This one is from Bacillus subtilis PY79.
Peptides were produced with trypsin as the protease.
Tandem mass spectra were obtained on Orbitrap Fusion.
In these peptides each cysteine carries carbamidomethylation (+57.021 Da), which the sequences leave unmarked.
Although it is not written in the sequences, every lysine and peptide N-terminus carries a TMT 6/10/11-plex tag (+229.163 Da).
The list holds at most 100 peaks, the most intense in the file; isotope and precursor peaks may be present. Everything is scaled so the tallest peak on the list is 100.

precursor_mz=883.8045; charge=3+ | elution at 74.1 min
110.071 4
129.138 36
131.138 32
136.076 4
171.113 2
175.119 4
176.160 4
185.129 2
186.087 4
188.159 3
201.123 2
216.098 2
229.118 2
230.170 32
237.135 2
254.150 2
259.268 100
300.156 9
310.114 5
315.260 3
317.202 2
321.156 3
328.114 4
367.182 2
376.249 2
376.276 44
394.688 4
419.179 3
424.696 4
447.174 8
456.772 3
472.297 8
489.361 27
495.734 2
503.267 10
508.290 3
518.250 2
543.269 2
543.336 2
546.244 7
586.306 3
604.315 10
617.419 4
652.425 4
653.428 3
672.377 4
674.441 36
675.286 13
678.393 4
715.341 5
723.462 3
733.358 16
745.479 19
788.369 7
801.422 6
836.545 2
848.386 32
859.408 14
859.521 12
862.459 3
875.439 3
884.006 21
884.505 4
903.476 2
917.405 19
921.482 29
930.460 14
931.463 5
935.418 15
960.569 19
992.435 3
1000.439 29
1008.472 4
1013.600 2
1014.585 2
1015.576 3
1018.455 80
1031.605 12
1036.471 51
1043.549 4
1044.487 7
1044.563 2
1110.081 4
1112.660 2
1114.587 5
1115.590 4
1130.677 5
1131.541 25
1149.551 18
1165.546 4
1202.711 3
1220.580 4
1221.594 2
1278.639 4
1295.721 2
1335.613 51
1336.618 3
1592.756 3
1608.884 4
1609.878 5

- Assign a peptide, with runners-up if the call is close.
  SGETEDSTIADIAVATNAGQIK
Match confidence: near certain

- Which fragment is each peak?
  129.138 (reporter ion) | 131.138 (reporter ion) | 171.113 (int(AV)) | 185.129 (int(IA)) | 186.087 (int(NA)) | 201.123 (int(DI-CO)) | 216.098 (int(TN)) | 229.118 (int(DI)) | 230.170 (cleaved tag) | 300.156 (int(IAD)) | 317.202 (b(1)) | 376.276 (y(1)) | 489.361 (y(2)) | 503.267 (b(3)) | 586.306 (b(4)-H2O) | 604.315 (b(4)) | 617.419 (y(3)) | 674.441 (y(4)) | 715.341 (b(5)-H2O) | 733.358 (b(5)) | 745.479 (y(5)) | 848.386 (b(6)) | 859.521 (y(6)) | 917.405 (b(7)-H2O) | 935.418 (b(7)) | 960.569 (y(7)) | 1008.472 (a(8)) | 1013.600 (y(8)-H2O) | 1014.585 (y(8)-NH3) | 1018.455 (b(8)-H2O) | 1031.605 (y(8)) | 1036.471 (b(8)) | 1112.660 (y(9)-H2O) | 1130.677 (y(9)) | 1131.541 (b(9)-H2O) | 1149.551 (b(9)) | 1220.580 (b(10)) | 1221.594 (b(10) isotope) | 1335.613 (b(11)) | 1336.618 (b(11) isotope)